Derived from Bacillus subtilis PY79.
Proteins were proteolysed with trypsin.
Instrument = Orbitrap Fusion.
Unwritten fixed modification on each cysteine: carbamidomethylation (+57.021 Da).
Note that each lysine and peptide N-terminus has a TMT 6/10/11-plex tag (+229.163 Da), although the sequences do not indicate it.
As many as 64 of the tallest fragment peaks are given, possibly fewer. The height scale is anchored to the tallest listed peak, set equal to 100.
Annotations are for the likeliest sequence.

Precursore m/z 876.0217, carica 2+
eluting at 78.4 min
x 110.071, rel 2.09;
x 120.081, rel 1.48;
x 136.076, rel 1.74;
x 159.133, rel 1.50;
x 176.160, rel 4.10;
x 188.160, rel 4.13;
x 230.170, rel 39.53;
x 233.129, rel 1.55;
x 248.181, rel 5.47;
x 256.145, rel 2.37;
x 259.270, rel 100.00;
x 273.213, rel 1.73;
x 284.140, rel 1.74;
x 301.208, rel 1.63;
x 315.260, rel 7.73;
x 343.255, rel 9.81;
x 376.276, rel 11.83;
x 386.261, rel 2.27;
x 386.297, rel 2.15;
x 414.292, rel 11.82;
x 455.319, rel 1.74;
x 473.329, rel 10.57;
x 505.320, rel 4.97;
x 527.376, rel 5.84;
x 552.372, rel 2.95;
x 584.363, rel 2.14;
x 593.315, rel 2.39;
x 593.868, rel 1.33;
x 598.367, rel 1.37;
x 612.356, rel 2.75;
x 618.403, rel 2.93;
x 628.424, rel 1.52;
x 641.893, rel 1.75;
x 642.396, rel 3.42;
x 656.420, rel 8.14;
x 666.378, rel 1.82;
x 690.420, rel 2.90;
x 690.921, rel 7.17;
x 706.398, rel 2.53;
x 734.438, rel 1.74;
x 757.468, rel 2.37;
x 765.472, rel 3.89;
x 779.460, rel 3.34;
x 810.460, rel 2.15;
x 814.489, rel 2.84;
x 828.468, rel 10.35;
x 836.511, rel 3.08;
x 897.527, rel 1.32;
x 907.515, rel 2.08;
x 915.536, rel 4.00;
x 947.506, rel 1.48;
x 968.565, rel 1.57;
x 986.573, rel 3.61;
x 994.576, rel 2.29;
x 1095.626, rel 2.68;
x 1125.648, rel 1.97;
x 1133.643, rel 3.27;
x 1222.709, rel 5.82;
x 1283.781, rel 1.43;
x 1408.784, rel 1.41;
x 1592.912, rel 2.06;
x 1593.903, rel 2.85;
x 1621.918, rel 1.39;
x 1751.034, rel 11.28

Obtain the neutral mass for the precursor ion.
M = (m/z − 1.00728) × 2 = 1750.029 Da.

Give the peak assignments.
376.276: y1
505.320: y2
618.403: y3
765.472: y4
836.511: y5
994.576: y7
1095.626: y8
1408.784: y11
343.255: b1
414.292: b2
527.376: b3
656.420: b4
757.468: b5
814.489: b6
915.536: b7
986.573: b8
1133.643: b9
897.527: b7-H2O
968.565: b8-H2O
315.260: a1
386.297: a2
628.424: a4
1751.034: prec
120.081: immonium F
230.170: whole tag

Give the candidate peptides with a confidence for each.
{"LALETGTAFIEK": "confident"}

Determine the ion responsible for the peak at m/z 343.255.
The identity of the m/z 343.255 peak is b1: the first residue (L), charge 1+.

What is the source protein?
Methylthioribose kinase (mtnK, O31663), residues 366 to 377.

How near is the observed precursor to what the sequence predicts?
The calculated value is m/z 876.0214, and the resulting error is +0.4 ppm.